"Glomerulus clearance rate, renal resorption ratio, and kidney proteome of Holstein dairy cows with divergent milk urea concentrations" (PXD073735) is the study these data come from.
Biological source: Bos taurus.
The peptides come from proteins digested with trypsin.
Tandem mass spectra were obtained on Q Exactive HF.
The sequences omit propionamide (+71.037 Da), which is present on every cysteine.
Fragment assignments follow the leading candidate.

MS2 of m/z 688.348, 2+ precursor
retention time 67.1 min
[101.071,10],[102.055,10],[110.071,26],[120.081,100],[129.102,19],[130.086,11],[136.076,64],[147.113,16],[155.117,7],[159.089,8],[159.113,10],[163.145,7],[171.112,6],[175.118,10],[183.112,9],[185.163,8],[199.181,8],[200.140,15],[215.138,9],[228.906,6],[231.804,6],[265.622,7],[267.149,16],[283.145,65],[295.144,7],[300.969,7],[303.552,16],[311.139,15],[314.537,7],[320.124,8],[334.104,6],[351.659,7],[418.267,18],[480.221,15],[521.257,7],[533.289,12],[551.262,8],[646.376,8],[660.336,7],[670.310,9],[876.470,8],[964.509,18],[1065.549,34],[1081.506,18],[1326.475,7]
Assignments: y1+ +K at 147.11; y4+ +GTL at 418.27; y5+ +D at 533.29; y6+ +L at 646.38; y9+ +GNF at 964.51; y10+ +T at 1065.55; b2+ +FY at 311.14; y1-H2O+ at 129.10; y1-NH3+ at 130.09; a2+ at 283.15; int. TL at 215.14; immonium F at 120.08; immonium Y at 136.08
ID: FYTGNFLDGTLK
Reliability: secure, 99%
Chemical formula: C65H94N14O19; Calculated monoisotopic mass: 1374.6820 Da; Intensity explained: 56%; Cleavages seen: 6 of 11; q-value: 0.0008; Source protein: Galactose mutarotase (GALM, Q5EA79); Location: 280-291; Organism: Bos taurus; Measured neutral mass: 1374.681 Da; Specificity: one end was not made by the enzyme; Stretches of unproven order: F1-Y2, G4-F6, G9-L11